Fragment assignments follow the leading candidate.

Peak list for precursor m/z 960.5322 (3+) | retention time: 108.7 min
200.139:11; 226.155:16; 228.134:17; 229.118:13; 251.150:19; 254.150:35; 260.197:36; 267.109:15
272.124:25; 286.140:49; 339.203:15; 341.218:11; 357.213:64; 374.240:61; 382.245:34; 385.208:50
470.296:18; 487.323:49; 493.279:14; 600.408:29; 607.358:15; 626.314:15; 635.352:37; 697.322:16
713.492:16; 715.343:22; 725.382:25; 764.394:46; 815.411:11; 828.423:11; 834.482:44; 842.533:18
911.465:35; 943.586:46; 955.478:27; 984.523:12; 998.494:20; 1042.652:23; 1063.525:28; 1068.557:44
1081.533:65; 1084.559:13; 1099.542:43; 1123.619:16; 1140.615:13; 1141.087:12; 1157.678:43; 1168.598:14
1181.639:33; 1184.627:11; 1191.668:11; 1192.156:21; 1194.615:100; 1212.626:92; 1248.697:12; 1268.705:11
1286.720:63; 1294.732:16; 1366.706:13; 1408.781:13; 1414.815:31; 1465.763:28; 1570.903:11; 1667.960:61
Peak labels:
m/z 200.139: int LN-CO
m/z 228.134: int LN
m/z 229.118: b2
m/z 251.150: int LH
m/z 254.150: int PGV
m/z 260.197: y2
m/z 267.109: int HE
m/z 272.124: int DGV
m/z 286.140: b3
m/z 341.218: int ILN
m/z 357.213: y3-NH3
m/z 374.240: y3
m/z 382.245: int PGVK
m/z 385.208: b4
m/z 470.296: y4-NH3
m/z 487.323: y4
m/z 600.408: y5
m/z 607.358: a6
m/z 626.314: int PGVKED
m/z 635.352: b6
m/z 713.492: y6
m/z 764.394: b7
m/z 834.482: y15++
m/z 842.533: y7
m/z 911.465: b8
m/z 943.586: y8
m/z 998.494: b9
m/z 1042.652: y9
m/z 1081.533: b10-H2O
m/z 1099.542: b10
m/z 1157.678: y10
m/z 1184.627: a11
m/z 1194.615: b11-H2O
m/z 1212.626: b11
m/z 1268.705: y11-H2O
m/z 1286.720: y11
m/z 1366.706: b13
m/z 1414.815: y12
m/z 1465.763: b14
m/z 1570.903: y14
m/z 1667.960: y15
Best candidate: IDGVLHEFSTIPGVKEDVTEIILNIK
Estimated probability: 99%
Alternative assignments: none
PTMs: none
Calculated monoisotopic mass: 2878.5692 Da
Precursor mass error: +1.9 ppm
Share of listed intensity explained: 77%
Bond coverage: 22 of 25
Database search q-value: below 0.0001
Precursor neutral mass: 2878.575 Da
Order not shown by the fragments: I1-D2, L5-H6, I25-K26

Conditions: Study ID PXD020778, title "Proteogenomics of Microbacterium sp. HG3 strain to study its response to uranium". In terms of species, the sample is from Microbacterium sp. Recorded for this sample: strain: HG3. The protease used was trypsin. The instrument used was Q Exactive HF.